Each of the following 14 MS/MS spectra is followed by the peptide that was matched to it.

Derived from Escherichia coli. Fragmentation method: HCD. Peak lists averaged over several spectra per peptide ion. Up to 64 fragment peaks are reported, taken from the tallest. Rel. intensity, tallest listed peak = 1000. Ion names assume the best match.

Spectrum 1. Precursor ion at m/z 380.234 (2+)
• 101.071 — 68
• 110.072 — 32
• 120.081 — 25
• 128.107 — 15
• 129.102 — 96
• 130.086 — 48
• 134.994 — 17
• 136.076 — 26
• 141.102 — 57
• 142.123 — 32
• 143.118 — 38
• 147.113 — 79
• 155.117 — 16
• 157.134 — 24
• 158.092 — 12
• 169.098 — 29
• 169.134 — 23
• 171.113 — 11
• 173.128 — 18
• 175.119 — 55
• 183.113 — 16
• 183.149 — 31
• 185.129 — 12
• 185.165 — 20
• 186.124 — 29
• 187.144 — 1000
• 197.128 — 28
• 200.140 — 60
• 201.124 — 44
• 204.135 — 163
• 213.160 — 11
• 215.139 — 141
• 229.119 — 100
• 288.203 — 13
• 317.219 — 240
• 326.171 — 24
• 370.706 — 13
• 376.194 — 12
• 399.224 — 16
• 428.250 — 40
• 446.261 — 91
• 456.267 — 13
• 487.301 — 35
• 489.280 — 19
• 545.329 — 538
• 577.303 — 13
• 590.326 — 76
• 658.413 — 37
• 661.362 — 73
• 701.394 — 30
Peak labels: 147.113 is y1 +K, 204.135 is y2 +G, 317.219 is y3 +L, 446.261 is y4 +E, 545.329 is y5 +V, 658.413 is y6 +I, 215.139 is b2 +TI, 129.102 is y1-18, 130.086 is y1-17, 186.124 is y2-18, 428.250 is y4-18, 197.128 is b2-18, 187.144 is a2, 143.118 is int(LG-28), 171.113 is int(LG), 185.165 is int(IV-28), 201.124 is int(VE-28), 213.160 is int(IV), 229.119 is int(VE), 399.224 is int(VELG)
Peptide candidates: {"TIVELGK": "99%"}
Mods: none

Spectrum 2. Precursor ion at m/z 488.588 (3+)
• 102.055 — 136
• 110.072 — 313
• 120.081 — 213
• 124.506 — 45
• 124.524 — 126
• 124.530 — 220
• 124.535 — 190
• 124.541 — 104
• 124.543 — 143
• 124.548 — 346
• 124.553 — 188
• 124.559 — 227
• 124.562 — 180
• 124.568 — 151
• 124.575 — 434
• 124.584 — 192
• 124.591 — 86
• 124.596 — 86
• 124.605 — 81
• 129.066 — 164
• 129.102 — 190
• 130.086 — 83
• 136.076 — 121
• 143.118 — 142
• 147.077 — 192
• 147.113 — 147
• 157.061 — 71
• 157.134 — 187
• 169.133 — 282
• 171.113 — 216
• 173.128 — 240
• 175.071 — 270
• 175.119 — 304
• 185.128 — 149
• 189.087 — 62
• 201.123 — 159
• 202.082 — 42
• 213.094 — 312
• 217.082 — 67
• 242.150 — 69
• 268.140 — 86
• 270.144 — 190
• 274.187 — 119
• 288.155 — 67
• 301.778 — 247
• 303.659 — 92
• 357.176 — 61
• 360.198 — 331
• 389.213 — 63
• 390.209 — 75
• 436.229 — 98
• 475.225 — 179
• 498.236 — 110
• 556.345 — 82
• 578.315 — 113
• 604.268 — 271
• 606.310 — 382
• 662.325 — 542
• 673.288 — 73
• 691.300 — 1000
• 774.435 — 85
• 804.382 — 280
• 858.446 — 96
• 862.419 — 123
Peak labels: 175.119 is y1 +R, 436.229 is y3 +NF, 662.325 is y5 +PE, 858.446 is y7 +PV, 268.140 is b5^2+, 606.310 is b6 +A, 303.659 is b6^2+, 578.315 is a6, 102.055 is immonium E, 110.072 is immonium H, 120.081 is immonium F
Peptide candidates: {"SRPHGAPVPENFR": "90%"}
Mods: none | Taxon: Escherichia coli

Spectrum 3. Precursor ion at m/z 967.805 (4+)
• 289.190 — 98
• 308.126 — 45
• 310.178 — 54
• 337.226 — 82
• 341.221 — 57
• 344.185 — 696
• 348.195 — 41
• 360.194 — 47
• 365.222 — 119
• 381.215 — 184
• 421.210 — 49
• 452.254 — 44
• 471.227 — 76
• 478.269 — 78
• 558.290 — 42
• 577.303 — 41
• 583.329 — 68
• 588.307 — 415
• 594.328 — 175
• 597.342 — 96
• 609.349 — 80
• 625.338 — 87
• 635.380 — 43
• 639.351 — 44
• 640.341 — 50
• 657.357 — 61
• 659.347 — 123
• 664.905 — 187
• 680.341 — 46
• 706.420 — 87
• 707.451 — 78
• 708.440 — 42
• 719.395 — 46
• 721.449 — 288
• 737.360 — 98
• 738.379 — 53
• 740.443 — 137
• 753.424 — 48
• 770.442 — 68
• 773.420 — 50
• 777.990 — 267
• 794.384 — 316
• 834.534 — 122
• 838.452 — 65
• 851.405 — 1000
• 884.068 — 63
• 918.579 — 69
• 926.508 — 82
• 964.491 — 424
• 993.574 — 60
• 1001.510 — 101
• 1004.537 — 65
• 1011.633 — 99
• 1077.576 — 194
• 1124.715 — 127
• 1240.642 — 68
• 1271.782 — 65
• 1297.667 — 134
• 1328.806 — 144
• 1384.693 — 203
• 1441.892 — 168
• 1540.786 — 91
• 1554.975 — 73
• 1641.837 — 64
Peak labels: 289.190 is y3 +AAK, 452.254 is y4 +Y, 680.341 is y6 +NN, 737.360 is y7 +G, 794.384 is y8 +G, 851.405 is y9 +G, 964.491 is y10 +I, 1077.576 is y11 +L, 1240.642 is y12 +Y, 1297.667 is y13 +G, 1384.693 is y14 +S, 1540.786 is y16 +GV, 1641.837 is y17 +T, 558.290 is b6, 657.357 is b7 +V, 770.442 is b8 +L, 1011.633 is b10 +KI, 1124.715 is b11 +I, 1271.782 is b12 +F, 1328.806 is b13 +G, 664.905 is b13^2+, 1441.892 is b14 +I, 721.449 is b14^2+, 1554.975 is b15 +I, 777.990 is b15^2+, 834.534 is b16^2+ +I, 884.068 is b17^2+ +V, 639.351 is b7-18, 640.341 is b7-17, 753.424 is b8-17, 918.579 is b18-18^2+, 308.126 is int(SGY), 341.221 is int(LIGG), 348.195 is int(SFI), 421.210 is int(SGYL)
Peptide candidates: {"TAANSLVLKIIFGIIIVSFILTGVSGYLIGGGNNYAAK": "99%"}
Mods: none | Taxon: Escherichia coli

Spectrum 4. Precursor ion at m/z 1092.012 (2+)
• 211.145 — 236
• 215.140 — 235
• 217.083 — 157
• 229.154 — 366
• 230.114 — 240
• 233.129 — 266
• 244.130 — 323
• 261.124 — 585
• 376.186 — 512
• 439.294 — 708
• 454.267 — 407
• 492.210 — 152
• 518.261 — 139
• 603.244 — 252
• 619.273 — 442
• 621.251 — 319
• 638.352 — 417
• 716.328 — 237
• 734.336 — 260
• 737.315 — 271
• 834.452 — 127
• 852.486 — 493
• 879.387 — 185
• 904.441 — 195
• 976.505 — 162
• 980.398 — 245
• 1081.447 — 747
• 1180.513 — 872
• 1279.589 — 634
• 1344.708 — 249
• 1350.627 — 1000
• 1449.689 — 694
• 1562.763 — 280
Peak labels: 737.315 is y6, 980.398 is y8 +NE, 1081.447 is y9 +T, 1180.513 is y10 +V, 1279.589 is y11 +V, 1350.627 is y12 +A, 1449.689 is y13 +V, 1562.763 is y14 +I, 217.083 is b2 +TD, 492.210 is b5 +AGF, 621.251 is b6 +E, 734.336 is b7 +I, 904.441 is b9 +VA, 261.124 is y2-17, 603.244 is b6-18, 716.328 is b7-18
Peptide candidates: {"TDAGFEIVAVVTNESQDEMK": "99%"}
Mods: none

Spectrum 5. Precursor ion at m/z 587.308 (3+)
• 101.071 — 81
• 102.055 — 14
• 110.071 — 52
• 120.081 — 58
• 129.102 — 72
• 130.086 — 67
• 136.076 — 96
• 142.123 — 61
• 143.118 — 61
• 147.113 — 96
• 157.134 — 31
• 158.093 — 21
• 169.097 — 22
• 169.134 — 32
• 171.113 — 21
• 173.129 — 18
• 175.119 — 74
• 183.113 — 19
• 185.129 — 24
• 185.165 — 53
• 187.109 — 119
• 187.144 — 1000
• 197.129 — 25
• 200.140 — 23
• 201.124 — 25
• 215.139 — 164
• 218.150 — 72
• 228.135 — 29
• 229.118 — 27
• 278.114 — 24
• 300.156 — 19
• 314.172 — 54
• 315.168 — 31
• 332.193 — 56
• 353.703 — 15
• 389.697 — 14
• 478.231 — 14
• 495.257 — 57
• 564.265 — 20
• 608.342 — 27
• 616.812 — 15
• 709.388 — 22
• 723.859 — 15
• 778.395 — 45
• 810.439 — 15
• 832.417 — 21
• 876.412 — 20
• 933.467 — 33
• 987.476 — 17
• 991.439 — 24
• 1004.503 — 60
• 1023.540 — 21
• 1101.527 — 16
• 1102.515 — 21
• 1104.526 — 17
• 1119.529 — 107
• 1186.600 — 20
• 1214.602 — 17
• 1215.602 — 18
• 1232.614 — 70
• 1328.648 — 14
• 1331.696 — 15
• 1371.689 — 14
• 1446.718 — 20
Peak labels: 147.113 is y1 +K, 218.150 is y2 +A, 332.193 is y3 +N, 495.257 is y4 +Y, 608.342 is y5 +L, 709.388 is y6 +T, 810.439 is y7 +T, 1119.529 is y10 +D[+21.9819]AT, 1232.614 is y11 +L, 616.812 is y11^2+, 1331.696 is y12 +V, 1446.718 is y13 +D, 723.859 is y13^2+, 215.139 is b2 +TI, 778.395 is b7, 129.102 is y1-18, 130.086 is y1-17, 200.140 is y2-18, 201.124 is y2-17, 315.168 is y3-17, 478.231 is y4-17, 1101.527 is y10-18, 1214.602 is y11-18, 197.129 is b2-18, 187.144 is a2, 278.114 is int(YN), 314.172 is int(VDV), 136.076 is immonium Y, 1102.515 is y10-18 13C, 1215.602 is y11-18 13C
Peptide candidates: {"TIVDVLDATTTLYNAK with a sodium ion in place of a proton (+21.982 Da) (unlocalised)": "99%"}
Taxon: Escherichia coli

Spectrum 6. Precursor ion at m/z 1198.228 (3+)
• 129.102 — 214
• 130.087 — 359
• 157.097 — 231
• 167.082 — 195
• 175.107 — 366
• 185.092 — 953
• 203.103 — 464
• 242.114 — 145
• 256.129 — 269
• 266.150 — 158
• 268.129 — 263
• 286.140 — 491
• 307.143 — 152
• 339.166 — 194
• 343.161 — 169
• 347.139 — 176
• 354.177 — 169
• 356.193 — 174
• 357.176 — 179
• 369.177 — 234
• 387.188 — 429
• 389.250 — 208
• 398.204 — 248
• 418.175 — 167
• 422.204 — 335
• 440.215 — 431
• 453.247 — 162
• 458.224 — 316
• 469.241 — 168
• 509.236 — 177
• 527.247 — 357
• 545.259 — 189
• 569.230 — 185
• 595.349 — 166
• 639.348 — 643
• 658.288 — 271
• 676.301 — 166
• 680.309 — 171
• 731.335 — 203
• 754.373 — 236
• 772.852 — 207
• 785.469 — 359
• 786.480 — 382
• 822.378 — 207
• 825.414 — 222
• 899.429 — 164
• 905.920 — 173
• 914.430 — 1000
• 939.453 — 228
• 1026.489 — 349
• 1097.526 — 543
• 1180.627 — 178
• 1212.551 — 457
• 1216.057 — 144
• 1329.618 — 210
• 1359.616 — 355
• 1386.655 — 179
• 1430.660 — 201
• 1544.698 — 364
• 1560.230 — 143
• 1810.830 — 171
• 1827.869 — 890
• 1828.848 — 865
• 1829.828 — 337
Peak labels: 389.250 is y3 +NKK, 639.348 is y5 +SY, 754.373 is y6 +D, 825.414 is y7 +A, 939.453 is y8 +N, 1026.489 is y9 +S, 1097.526 is y10 +A, 1212.551 is y11 +D, 1359.616 is y12 +F, 680.309 is y12^2+, 1430.660 is y13 +A, 1544.698 is y14 +N, 772.852 is y14^2+, 1827.869 is y17 +PSV, 914.430 is y17^2+, 1216.057 is y23^2+, 1329.618 is y25^2+ +NL, 203.103 is b2 +TT, 129.102 is y1-18, 130.087 is y1-17, 369.177 is y6-17^2+, 1810.830 is y17-17, 905.920 is y17-17^2+, 185.092 is b2-18, 286.140 is b3-18, 387.188 is b4-18, 458.224 is b5-18, 545.259 is b6-18, 676.301 is b7-18, 175.107 is a2, 347.139 is int(SMQ), 356.193 is int(QIN), 398.204 is int(PSVN), 418.175 is int(ASMQ), 469.241 is int(PSVNA), 1828.848 is y17 13C, 1829.828 is y17 13C2
Peptide candidates: {"TTTTASMQINLNSSDSLPSVNAFDASNADSYNKK": "90%"}
Mods: none

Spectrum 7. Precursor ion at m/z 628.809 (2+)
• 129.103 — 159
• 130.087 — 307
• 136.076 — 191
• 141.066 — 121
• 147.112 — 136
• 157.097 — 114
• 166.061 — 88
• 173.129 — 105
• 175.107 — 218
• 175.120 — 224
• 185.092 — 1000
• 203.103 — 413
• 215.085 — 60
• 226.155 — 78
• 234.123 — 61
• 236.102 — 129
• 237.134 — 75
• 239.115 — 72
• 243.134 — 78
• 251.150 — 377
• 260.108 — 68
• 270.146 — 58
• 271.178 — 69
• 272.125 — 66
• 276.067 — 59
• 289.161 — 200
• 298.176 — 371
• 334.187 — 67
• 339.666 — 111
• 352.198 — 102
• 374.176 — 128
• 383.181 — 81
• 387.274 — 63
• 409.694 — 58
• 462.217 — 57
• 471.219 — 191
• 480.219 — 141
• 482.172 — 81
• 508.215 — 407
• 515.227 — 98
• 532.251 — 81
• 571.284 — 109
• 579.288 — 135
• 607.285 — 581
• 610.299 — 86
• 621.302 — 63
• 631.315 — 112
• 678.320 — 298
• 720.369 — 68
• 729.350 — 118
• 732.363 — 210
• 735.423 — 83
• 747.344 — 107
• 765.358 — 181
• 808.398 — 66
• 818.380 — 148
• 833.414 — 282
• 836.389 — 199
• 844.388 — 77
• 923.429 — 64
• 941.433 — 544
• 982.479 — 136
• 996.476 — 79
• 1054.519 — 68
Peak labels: 571.284 is y6, 729.350 is y8 +SA, 844.388 is y9 +D, 941.433 is y10 +P, 471.219 is y10^2+, 1054.519 is y11 +L, 203.103 is b2 +TT, 923.429 is y10-18, 462.217 is y10-18^2+, 185.092 is b2-18, 298.176 is b3-18, 175.107 is a2, 508.215 is int(PDSAH), 607.285 is int(PDSAHV)
Peptide candidates: {"TTLPDSAHVASAS": "90%"}
Mods: none | Taxon: Escherichia coli

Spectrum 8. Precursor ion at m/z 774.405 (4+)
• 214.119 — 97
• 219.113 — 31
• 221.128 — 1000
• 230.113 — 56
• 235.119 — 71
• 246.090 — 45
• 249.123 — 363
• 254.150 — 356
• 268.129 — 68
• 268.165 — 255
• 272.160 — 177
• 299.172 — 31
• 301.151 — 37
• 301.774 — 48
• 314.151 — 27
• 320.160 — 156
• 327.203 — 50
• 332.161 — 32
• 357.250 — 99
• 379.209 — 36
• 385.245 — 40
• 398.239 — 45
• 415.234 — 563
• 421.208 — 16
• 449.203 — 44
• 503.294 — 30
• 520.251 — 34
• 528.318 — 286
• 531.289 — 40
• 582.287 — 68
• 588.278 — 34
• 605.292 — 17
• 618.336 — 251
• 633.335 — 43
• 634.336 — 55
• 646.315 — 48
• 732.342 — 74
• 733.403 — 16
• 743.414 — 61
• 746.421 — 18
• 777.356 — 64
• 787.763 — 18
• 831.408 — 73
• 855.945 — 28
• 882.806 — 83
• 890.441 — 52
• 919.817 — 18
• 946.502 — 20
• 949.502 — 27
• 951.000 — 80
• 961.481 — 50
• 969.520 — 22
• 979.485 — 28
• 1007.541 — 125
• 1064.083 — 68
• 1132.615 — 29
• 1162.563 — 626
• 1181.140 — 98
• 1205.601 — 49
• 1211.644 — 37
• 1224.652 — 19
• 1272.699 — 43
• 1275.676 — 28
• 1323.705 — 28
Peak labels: 503.294 is y5, 634.336 is y6 +M, 733.403 is y7 +V, 1272.699 is y12, 743.414 is y14^2+ +GR, 951.000 is y18^2+, 1007.541 is y19^2+ +I, 1064.083 is y20^2+ +I, 1132.615 is y21^2+ +H, 1181.140 is y22^2+ +P, 787.763 is y22^3+, 1224.652 is y23^2+ +S, 1323.705 is y25^2+ +PT, 882.806 is y25^3+, 949.502 is y27^3+ +AE, 249.123 is b2 +TF, 320.160 is b3 +A, 449.203 is b4 +E, 415.234 is y8-17^2+, 221.128 is a2, 421.208 is a4, 219.113 is int(FA), 235.119 is int(PH), 254.150 is int(ISA-18), 272.160 is int(ISA), 385.245 is int(IISA), 520.251 is int(PTSPH), 633.335 is int(PTSPHI)
Peptide candidates: {"TFAEPTSPHIISAQEGRPIESLVMSAGLR": "99%"}
Mods: none | Taxon: Escherichia coli

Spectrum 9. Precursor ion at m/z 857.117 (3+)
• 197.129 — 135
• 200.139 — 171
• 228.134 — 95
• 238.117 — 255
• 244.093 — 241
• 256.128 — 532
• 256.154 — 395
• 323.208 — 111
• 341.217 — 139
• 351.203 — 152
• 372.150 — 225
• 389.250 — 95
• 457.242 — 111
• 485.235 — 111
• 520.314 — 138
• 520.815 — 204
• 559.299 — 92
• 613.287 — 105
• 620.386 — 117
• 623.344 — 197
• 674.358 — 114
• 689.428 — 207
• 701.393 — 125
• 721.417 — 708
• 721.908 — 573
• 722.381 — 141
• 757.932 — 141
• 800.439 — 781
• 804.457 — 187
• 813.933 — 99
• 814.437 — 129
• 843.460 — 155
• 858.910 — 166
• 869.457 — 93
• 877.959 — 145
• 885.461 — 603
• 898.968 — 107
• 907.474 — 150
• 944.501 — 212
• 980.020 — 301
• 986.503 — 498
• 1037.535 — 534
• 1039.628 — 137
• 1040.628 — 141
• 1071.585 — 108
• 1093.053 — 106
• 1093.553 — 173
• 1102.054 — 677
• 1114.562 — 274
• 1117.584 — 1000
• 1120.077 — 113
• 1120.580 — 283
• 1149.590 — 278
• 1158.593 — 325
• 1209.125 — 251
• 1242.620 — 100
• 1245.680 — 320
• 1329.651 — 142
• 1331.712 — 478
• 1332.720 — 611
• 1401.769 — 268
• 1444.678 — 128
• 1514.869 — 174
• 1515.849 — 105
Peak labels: 389.250 is y3 +TIR, 800.439 is y6 +PWQ, 986.503 is y8 +GE, 1114.562 is y9 +Q, 1242.620 is y10 +Q, 1329.651 is y11 +S, 1444.678 is y12 +D, 885.461 is b17^2+
Peptide candidates: {"SRALAILESALDSQQGEPWQTIR": "90%"}
Mods: none

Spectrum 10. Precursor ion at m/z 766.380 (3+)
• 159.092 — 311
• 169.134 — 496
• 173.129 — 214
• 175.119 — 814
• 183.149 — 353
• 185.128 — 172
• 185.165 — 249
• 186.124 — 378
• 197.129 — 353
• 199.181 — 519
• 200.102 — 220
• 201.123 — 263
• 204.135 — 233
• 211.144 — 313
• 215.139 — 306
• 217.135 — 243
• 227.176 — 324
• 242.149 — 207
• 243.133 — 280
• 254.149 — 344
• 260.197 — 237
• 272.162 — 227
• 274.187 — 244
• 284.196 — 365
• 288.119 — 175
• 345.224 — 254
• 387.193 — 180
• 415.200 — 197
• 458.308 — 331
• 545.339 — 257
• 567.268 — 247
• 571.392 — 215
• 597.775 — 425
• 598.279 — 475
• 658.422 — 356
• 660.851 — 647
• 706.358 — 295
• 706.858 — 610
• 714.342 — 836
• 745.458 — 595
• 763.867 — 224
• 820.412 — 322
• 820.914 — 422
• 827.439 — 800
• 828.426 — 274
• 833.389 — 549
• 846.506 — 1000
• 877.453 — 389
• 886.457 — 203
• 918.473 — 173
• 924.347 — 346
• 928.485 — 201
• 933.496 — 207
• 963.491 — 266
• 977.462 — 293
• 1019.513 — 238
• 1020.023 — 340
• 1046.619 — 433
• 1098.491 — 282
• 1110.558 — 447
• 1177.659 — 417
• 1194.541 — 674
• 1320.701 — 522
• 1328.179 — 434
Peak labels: 175.119 is y1 +R, 274.187 is y2 +V, 345.224 is y3 +A, 458.308 is y4 +I, 571.392 is y5 +L, 658.422 is y6 +S, 745.458 is y7 +S, 846.506 is y8 +T, 1046.619 is y10 +SL, 1177.659 is y11 +M, 924.347 is b9, 284.196 is int(IAV), 415.200 is int(PVMS)
Peptide candidates: {"STGADFGC[+57.0215]QPVMSLTSSLIAVR": "99%"}
Mods: carbamidomethylation on C8 | Taxon: Escherichia coli

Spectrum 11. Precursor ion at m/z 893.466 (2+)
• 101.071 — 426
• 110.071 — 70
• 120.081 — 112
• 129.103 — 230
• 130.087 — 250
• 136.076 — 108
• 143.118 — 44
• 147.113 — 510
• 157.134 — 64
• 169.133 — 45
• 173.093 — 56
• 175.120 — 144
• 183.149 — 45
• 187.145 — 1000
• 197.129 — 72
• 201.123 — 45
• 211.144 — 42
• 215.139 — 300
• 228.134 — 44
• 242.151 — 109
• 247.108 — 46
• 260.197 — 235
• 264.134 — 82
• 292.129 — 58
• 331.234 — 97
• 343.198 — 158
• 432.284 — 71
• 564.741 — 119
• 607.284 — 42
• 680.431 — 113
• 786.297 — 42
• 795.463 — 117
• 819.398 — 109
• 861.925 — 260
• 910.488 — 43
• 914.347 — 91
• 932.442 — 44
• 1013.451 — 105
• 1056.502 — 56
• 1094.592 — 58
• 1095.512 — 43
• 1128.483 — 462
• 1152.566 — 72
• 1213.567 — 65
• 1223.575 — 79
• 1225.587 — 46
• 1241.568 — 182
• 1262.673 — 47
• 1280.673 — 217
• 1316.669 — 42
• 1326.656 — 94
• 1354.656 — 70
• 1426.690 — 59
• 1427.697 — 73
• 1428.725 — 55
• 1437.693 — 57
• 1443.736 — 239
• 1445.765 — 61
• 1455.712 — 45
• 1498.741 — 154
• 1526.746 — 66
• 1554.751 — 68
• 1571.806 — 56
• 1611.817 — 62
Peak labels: 147.113 is y1 +K, 260.197 is y2 +I, 331.234 is y3 +A, 432.284 is y4 +T, 795.463 is y7 +D[+21.9819]LL, 910.488 is y8 +D, 1280.673 is y12, 1443.736 is y13 +Y, 1571.806 is y14 +Q, 215.139 is b2 +TL, 343.198 is b3 +Q, 1128.483 is b10, 1241.568 is b11 +L, 1354.656 is b12 +L, 1455.712 is b13 +T, 1526.746 is b14 +A, 129.103 is y1-18, 130.087 is y1-17, 1262.673 is y12-18, 197.129 is b2-18, 1437.693 is b13-18, 187.145 is a2, 1213.567 is a11, 1326.656 is a12, 1427.697 is a13, 1498.741 is a14, 173.093 is int(TA), 242.151 is int(LQ), 264.134 is int(QY-28), 292.129 is int(QY), 101.071 is immonium Q, 136.076 is immonium Y
Peptide candidates: {"TLQYGEALDDLLTAIK, carrying a sodium ion in place of a proton (+21.982 Da) at an undetermined site": "99%"}
Taxon: Escherichia coli

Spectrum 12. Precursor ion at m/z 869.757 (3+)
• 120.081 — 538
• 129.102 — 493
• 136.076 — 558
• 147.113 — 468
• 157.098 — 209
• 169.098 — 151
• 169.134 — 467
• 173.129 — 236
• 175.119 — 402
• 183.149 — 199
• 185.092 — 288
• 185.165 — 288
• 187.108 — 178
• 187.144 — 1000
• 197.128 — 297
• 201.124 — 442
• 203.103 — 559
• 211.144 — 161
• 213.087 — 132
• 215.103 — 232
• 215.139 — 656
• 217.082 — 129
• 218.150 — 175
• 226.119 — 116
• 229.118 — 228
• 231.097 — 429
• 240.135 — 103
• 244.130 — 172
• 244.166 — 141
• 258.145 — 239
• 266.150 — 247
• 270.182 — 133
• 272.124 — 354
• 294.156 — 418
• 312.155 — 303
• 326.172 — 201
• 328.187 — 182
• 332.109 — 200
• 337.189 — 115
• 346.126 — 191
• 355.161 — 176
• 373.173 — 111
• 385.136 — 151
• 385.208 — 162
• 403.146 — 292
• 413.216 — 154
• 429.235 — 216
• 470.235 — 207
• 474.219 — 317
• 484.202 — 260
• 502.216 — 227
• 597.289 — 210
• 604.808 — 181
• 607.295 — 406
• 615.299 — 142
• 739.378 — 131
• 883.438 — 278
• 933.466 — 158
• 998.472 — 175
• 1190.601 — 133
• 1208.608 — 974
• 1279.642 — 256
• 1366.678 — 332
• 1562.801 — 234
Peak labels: 413.216 is y4, 470.235 is y5 +G, 607.295 is y6 +H, 883.438 is y8 +YL, 998.472 is y9 +D, 1208.608 is y11 +PL, 604.808 is y11^2+, 1279.642 is y12 +A, 1366.678 is y13 +S, 1562.801 is y15 +PV, 231.097 is b2 +TE, 346.126 is b3 +D, 403.146 is b4 +G, 502.216 is b5 +V, 615.299 is b6 +L, 201.124 is y2-18, 258.145 is y3-18, 1190.601 is y11-18, 213.087 is b2-18, 385.136 is b4-18, 484.202 is b5-18, 597.289 is b6-18, 203.103 is a2, 474.219 is a5, 270.182 is int(GVL), 272.124 is int(DGV), 326.172 is int(PLD), 328.187 is int(LVD), 332.109 is int(DES), 385.208 is int(DGVL), 739.378 is int(PLDYLH), 136.076 is immonium Y
Peptide candidates: {"TEDGVLVDESPVSAPLDYLHGHGSL": "99%"}
Mods: none | Taxon: Escherichia coli

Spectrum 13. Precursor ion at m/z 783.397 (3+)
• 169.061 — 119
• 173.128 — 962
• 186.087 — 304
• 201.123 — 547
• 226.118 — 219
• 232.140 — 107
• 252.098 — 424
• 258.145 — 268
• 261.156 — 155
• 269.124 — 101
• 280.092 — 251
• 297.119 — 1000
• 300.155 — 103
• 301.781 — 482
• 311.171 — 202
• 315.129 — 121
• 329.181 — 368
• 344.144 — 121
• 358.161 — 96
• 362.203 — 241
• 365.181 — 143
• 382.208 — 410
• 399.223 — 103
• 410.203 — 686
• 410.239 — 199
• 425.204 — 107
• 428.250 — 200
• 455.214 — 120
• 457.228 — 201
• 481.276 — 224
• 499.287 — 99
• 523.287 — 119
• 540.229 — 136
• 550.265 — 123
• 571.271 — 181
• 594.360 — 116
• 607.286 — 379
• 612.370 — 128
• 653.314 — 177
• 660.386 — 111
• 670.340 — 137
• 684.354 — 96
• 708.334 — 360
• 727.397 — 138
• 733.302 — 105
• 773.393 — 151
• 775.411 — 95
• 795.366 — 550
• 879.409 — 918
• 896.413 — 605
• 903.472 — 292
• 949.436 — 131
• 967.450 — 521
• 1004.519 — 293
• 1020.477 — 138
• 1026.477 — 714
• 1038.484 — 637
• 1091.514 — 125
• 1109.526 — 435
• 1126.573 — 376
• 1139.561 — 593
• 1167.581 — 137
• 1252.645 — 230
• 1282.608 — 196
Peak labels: 261.156 is y2 +NK, 362.203 is y3 +T, 550.265 is y5 +GM, 607.286 is y6 +G, 708.334 is y7 +T, 795.366 is y8 +S, 896.413 is y9 +T, 967.450 is y10 +A, 1038.484 is y11 +A, 1109.526 is y12 +A, 201.123 is b2 +TV, 258.145 is b3 +G, 329.181 is b4 +A, 428.250 is b5 +V, 499.287 is b6 +A, 612.370 is b7 +L, 727.397 is b8 +D, 1126.573 is b12, 949.436 is y10-18, 1020.477 is y11-18, 1091.514 is y12-18, 311.171 is b4-18, 410.239 is b5-18, 481.276 is b6-18, 594.360 is b7-18, 173.128 is a2, 300.155 is int(ALD), 344.144 is int(DLD), 399.223 is int(VALD), 457.228 is int(LDLD)
Peptide candidates: {"TVGAVALDLDGNLAAATSTGGMTNK": "99%"}
Mods: none | Taxon: Escherichia coli

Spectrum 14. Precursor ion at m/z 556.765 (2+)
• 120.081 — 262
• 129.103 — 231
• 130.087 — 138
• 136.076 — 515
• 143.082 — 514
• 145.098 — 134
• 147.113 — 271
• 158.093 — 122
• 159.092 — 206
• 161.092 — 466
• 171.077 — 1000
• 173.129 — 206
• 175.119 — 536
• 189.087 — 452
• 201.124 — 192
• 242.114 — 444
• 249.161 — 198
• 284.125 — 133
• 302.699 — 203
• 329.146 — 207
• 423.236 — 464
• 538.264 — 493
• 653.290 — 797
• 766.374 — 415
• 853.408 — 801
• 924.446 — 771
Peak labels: 175.119 is y1 +R, 423.236 is y3 +FT, 538.264 is y4 +D, 653.290 is y5 +D, 766.374 is y6 +I, 853.408 is y7 +S, 924.446 is y8 +A, 189.087 is b2 +ST, 158.093 is y1-17, 171.077 is b2-18, 242.114 is b3-18, 329.146 is b4-18, 161.092 is a2, 173.129 is int(SI-28), 201.124 is int(SI), 120.081 is immonium F
Peptide candidates: {"STASIDDFTR": "99%"}
Mods: none | Taxon: Escherichia coli